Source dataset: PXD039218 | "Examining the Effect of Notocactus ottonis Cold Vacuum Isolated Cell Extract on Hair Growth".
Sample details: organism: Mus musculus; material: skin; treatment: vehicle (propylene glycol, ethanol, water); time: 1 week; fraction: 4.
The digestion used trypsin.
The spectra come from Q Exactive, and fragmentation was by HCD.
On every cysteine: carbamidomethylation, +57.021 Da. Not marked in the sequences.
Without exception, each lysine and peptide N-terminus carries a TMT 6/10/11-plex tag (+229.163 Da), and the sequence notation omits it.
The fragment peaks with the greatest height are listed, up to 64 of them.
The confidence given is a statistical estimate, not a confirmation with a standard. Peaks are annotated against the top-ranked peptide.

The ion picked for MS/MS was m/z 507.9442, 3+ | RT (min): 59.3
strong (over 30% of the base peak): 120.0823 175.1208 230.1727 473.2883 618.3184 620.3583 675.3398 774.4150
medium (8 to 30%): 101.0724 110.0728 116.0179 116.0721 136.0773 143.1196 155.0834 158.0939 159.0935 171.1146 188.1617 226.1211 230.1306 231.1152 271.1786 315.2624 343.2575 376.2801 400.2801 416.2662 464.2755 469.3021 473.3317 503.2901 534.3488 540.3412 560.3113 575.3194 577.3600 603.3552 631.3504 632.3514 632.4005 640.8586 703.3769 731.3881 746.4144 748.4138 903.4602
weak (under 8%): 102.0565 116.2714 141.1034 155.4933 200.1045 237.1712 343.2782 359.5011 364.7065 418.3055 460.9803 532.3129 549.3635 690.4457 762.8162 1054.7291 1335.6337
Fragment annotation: b4 675.3398, tag ion 230.1727, immonium F 120.0823, b3 618.3184, y5 473.2883, y1 175.1208, y6 620.3583, b5 774.4150, b1 343.2575, y7-NH3 731.3881, a5 746.4144, a1 315.2624, immonium Q 101.0724, y1-NH3 158.0939, b2 503.2901, int GI-CO 143.1196, y2-NH3 271.1786, y4 416.2662, y7 748.4138, int GI 171.1146
Rank 1: ICDGVQFGAGIR
Certainty: very strong
PTMs: only the fixed ones; Monoisotopic mass: 1520.7972 Da; Intensity explained: 58%; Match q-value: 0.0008; From protein: Sorting and assembly machinery component 50 homolog (Samm50, Q8BGH2); Protein positions: 456-467; Observed mass: 1520.811 Da; Order taken from the database: A9-I11
Probably co-isolated: GLCAIAQAESLR [z=3] - b2 400.2801, b3 560.3113, y5 575.3194, b4 631.3504, y6 703.3769